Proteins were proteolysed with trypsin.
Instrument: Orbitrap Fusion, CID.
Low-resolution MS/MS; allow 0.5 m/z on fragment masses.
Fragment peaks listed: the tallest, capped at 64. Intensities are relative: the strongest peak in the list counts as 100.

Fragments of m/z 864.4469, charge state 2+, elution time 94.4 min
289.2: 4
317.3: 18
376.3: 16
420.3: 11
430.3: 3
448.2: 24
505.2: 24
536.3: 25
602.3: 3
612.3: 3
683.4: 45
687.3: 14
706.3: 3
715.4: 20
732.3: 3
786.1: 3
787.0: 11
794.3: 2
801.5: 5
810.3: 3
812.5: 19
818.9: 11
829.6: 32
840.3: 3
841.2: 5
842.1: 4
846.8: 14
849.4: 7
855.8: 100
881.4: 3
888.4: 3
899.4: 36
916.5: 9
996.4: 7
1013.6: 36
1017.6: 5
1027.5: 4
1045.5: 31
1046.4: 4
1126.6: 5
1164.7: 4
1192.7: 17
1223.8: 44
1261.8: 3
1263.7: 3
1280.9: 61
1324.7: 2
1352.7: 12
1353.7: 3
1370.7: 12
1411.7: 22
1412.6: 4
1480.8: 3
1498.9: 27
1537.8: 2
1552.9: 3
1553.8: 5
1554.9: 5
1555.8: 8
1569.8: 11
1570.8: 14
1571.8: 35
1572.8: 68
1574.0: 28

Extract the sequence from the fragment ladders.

Precursor record: m/z 864.4469 | charge 2+ | neutral mass 1726.879 Da.

From the C-terminus, the y series, with water plus one proton (19.018) as its origin:
y1 376.3: +357.3 = K(+229.16)
y2 536.3: +160.0 = C(+57.02)
y3 683.4: +147.1 = F
y4 812.5: +129.1 = E
y5 899.4: +86.9 = S
y6 1013.6: +114.2 = N
y7 1126.6: +113.0 = L/I
y8 1223.8: +97.2 = P
y9 1280.9: +57.1 = G
y10 1411.7: +130.8 = M
From the final y ion to the whole peptide (MH+): 316.2 = S with the terminal +229.16

The b ladder begins at 1.007 (a proton) and is read from the N-terminus:
b1 317.3: +316.3 = S with the terminal +229.16
b2 448.2: +130.9 = M
b3 505.2: +57.0 = G
b4 602.3: +97.1 = P
b5 715.4: +113.1 = L/I
b6 829.6: +114.2 = N
b7 916.5: +86.9 = S
b8 1045.5: +129.0 = E
b9 1192.7: +147.2 = F
b10 1352.7: +160.0 = C(+57.02)
Delta (MH+ - H2O - last b): 357.2 = K(+229.16)

The peptide in the match is [TMT6plex]-SMGPLNSEFC[Carbamidomethyl]K[TMT6plex], at 1726.879 Da by calculation. Caveat: nothing in these steps tells L from I.

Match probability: 99%
Peak annotations: 855.8 (p-H2O²⁺), 1280.9 (y9), 683.4 (y3), 1223.8 (y8), 899.4 (y5), 1013.6 (y6), 829.6 (b6), 1045.5 (b8), 536.3 (y2), 448.2 (b2), 505.2 (b3), 1411.7 (y10), 715.4 (b5), 812.5 (y4), 317.3 (b1), 1192.7 (b9), 376.3 (y1), 687.3 (a5), 1352.7 (b10), 420.3 (a2), 916.5 (b7), 996.4 (y6-NH3), 1126.6 (y7), 1017.6 (a8), 801.5 (a6), 1046.4 (b8 iso1), 289.2 (a1), 1412.6 (y10 iso1), 1027.5 (b8-H2O), 1164.7 (a9), 602.3 (b4), 430.3 (b2-H2O), 1353.7 (b10 iso1), 881.4 (y5-H2O), 1263.7 (y9-NH3), 612.3 (y8²⁺), 794.3 (y4-H2O), 1324.7 (a10)